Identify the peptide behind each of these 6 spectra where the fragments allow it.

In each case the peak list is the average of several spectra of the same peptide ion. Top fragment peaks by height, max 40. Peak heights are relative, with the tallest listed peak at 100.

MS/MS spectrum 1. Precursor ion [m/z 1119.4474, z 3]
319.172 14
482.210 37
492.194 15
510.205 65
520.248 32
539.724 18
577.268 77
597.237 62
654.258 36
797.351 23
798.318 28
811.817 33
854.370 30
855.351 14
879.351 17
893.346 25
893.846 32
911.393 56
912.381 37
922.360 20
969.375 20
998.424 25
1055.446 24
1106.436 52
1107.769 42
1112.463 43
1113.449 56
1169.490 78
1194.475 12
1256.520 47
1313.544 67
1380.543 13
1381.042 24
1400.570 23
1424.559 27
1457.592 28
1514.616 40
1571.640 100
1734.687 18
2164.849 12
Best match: GGSGGGHSGGSGGGHSGGSGGNYGGGSGSGGGSGGGYGGGSGSR
Posterior probability: 0.99
Not ruled out: nothing close
Modifications: none
Monoisotopic mass: 3355.3204 Da
Order taken from the database: G1-H7, G10-S11, S16-N22, G36-Y37, G39-S41, G42-R44
Peak assignments:
319.172 14 y3
482.210 37 a7
492.194 15 b7-H2O
510.205 65 b7
520.248 32 y6
539.724 18 none
577.268 77 y7
597.237 62 b8
654.258 36 b9
797.351 23 y9
798.318 28 b11
811.817 33 b22++
854.370 30 y10
855.351 14 none
879.351 17 none
893.346 25 b23++
893.846 32 b23++ isotope
911.393 56 y11
912.381 37 y11 isotope
922.360 20 none
969.375 20 b14
998.424 25 y12
1055.446 24 y13
1106.436 52 b15
1107.769 42 none
1112.463 43 y14
1113.449 56 p-H2O+++
1169.490 78 y15
1194.475 12 y30++
1256.520 47 y16
1313.544 67 y17
1380.543 13 y36++
1381.042 24 y36++ isotope
1400.570 23 y18
1424.559 27 none
1457.592 28 y19
1514.616 40 y20
1571.640 100 y21
1734.687 18 y22
2164.849 12 none

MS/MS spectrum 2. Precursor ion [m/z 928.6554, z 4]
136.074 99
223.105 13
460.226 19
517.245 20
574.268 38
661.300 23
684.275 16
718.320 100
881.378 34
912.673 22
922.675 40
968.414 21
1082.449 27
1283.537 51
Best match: VSTSHTTISGGGSRGGGGGGYGSGGSSYGSGGGSYGSGGGGGGGR
Posterior probability: 0.60
Not ruled out: nothing close
Peak assignments:
136.074 99 imm(Y)
223.105 13 none
460.226 19 y6
517.245 20 y7
574.268 38 y8
661.300 23 y9
684.275 16 none
718.320 100 y10
881.378 34 y11
912.673 22 none
922.675 40 none
968.414 21 y12
1082.449 27 y14
1283.537 51 y17

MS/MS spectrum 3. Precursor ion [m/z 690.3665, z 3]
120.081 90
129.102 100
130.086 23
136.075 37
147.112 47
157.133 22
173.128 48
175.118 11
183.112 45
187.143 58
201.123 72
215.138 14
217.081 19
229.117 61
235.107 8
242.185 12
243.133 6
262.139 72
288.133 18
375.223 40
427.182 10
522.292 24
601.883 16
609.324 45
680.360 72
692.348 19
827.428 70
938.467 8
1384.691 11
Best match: REQIM(ox)VLNNKFASFIDK
Posterior probability: 0.90
Not ruled out: nothing close
Modifications: oxidation on M5
Monoisotopic mass: 2068.0775 Da
Order taken from the database: R1-K10
Peak assignments:
120.081 90 imm(F)
129.102 100 y1-H2O
130.086 23 y1-NH3
136.075 37 none
147.112 47 y1
157.133 22 none
173.128 48 none
175.118 11 none
183.112 45 none
187.143 58 none
201.123 72 ID-CO internal
215.138 14 none
217.081 19 none
229.117 61 ID internal
235.107 8 SF internal
242.185 12 none
243.133 6 none
262.139 72 y2
288.133 18 none
375.223 40 y3
427.182 10 none
522.292 24 y4
601.883 16 none
609.324 45 y5
680.360 72 y6
692.348 19 none
827.428 70 y7
938.467 8 none
1384.691 11 none

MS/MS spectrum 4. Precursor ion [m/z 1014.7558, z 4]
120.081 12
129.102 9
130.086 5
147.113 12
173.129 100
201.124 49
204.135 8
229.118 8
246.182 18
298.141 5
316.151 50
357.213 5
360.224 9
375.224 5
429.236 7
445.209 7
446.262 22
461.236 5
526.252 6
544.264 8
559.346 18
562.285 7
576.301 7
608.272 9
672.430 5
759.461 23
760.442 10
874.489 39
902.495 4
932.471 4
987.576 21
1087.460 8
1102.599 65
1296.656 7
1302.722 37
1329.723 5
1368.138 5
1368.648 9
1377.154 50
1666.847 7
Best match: EMELSQVQTHVSNTNVVLSMDNNRNLDLDSIIAEVK
Posterior probability: 0.90
Not ruled out: nothing close
Modifications: none
Monoisotopic mass: 4054.9940 Da
Order taken from the database: E1-R24, N25-L26
Peak assignments:
120.081 12 none
129.102 9 y1-H2O
130.086 5 y1-NH3
147.113 12 y1
173.129 100 none
201.124 49 none
204.135 8 none
229.118 8 none
246.182 18 y2
298.141 5 LDS-H2O internal
316.151 50 LDS internal
357.213 5 y3-H2O
360.224 9 none
375.224 5 y3
429.236 7 y4-NH3
445.209 7 none
446.262 22 y4
461.236 5 none
526.252 6 none
544.264 8 none
559.346 18 y5
562.285 7 none
576.301 7 none
608.272 9 none
672.430 5 y6
759.461 23 y7
760.442 10 none
874.489 39 y8
902.495 4 none
932.471 4 none
987.576 21 y9
1087.460 8 none
1102.599 65 y10
1296.656 7 none
1302.722 37 none
1329.723 5 y12
1368.138 5 none
1368.648 9 none
1377.154 50 none
1666.847 7 none

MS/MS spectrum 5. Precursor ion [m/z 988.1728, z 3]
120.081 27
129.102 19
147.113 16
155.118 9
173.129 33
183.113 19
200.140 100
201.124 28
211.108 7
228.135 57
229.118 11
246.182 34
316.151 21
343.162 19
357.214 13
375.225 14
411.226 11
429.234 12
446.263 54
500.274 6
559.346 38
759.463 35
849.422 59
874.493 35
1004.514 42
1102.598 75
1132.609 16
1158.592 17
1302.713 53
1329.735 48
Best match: SVTDTNVILSMDNSRNLDLDSIIAEVK
Posterior probability: 0.90
Not ruled out: nothing close
Modifications: none
Monoisotopic mass: 2961.4965 Da
Order taken from the database: S1-R15, N16-L17, D18-L19, S21-I22
Peak assignments:
120.081 27 none
129.102 19 y1-H2O
147.113 16 y1
155.118 9 none
173.129 33 VT-CO internal
183.113 19 VT-H2O internal
200.140 100 NL-CO internal
201.124 28 VT internal
211.108 7 none
228.135 57 NL internal
229.118 11 LD internal
246.182 34 y2
316.151 21 VTD internal
343.162 19 NLD internal
357.214 13 y3-H2O
375.225 14 y3
411.226 11 none
429.234 12 y4-NH3
446.263 54 y4
500.274 6 none
559.346 38 y5
759.463 35 y7
849.422 59 none
874.493 35 y8
1004.514 42 none
1102.598 75 y10
1132.609 16 none
1158.592 17 none
1302.713 53 none
1329.735 48 y12

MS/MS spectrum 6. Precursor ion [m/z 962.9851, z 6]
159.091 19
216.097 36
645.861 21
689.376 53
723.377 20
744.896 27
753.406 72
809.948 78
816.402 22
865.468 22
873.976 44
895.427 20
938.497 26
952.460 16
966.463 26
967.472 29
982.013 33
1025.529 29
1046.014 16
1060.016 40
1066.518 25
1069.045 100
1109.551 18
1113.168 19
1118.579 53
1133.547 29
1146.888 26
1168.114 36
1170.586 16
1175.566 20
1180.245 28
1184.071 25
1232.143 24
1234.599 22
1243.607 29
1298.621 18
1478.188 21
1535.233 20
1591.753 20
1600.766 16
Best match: SQYEALVETNRREVEQWFTTQTEELNKQVVSSSEQLQSYQAEIIELRR
Posterior probability: 0.90
Not ruled out: nothing close
Modifications: none
Monoisotopic mass: 5771.8667 Da
Order taken from the database: S1-Q2, Y3-W17, T22-E24, L25-N26, Y39-R48
Peak assignments:
159.091 19 imm(W)
216.097 36 b2
645.861 21 y10++
689.376 53 y11++
723.377 20 none
744.896 27 y12-NH3++
753.406 72 y12++
809.948 78 y13++
816.402 22 none
865.468 22 y14-NH3++
873.976 44 y14++
895.427 20 none
938.497 26 y15++
952.460 16 none
966.463 26 none
967.472 29 none
982.013 33 y16++
1025.529 29 y17++
1046.014 16 none
1060.016 40 b17++
1066.518 25 none
1069.045 100 y18++
1109.551 18 none
1113.168 19 none
1118.579 53 y19++
1133.547 29 b18++
1146.888 26 b28+++
1168.114 36 y20++
1170.586 16 none
1175.566 20 b19-NH3++
1180.245 28 none
1184.071 25 b19++
1232.143 24 y21++
1234.599 22 b20++
1243.607 29 none
1298.621 18 b21++
1478.188 21 b24++
1535.233 20 none
1591.753 20 b26++
1600.766 16 none

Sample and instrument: The sample was prepared from Homo sapiens. Fragmentation was done with HCD.